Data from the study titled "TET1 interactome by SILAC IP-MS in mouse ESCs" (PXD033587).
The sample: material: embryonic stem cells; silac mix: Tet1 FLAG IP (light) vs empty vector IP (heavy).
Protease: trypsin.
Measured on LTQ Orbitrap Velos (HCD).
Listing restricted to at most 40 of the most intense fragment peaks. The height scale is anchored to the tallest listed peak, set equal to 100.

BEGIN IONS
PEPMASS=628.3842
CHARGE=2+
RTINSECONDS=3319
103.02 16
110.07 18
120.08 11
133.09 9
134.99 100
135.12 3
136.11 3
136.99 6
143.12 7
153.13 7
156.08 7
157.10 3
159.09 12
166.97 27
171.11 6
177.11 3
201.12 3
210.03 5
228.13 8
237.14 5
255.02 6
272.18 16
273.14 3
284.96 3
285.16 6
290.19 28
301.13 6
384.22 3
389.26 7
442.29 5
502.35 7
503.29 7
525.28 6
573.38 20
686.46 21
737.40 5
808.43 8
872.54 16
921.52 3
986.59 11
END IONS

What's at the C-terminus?
K, lysine.

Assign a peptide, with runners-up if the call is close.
{"VGLNWLALVHK[Label:13C(6)]": "secure"}

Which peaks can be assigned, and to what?
y1 = 153.13; y2 = 290.19; y3 = 389.26; y4 = 502.35; y5 = 573.38; y6 = 686.46; y7 = 872.54; y8 = 986.59; b2 = 157.10; b4 = 384.22; y1-18 = 135.12; y1-17 = 136.11; y2-18 = 272.18; b7-17 = 737.40; GLN internal = 285.16; imm. H = 110.07; imm. W = 159.09